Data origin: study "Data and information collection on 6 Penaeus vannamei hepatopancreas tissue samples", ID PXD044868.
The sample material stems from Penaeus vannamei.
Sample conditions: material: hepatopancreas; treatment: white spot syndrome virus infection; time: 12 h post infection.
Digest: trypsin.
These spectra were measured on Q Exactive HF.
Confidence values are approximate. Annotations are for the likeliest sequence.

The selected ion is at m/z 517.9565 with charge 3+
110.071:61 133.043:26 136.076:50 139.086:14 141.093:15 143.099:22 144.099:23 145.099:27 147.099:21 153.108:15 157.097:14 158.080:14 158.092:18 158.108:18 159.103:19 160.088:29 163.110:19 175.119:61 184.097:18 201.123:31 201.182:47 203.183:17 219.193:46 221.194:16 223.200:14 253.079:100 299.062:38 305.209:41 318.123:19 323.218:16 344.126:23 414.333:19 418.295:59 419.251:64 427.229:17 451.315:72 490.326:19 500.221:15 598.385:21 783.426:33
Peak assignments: {"y_1": 451.315, "y_2": 598.385, "Y immonium": 136.076}
Interpretation: NK[+304.2054]EDYFK[+304.2054]
Match probability: 0.35
Precursor neutral mass: 1550.848 Da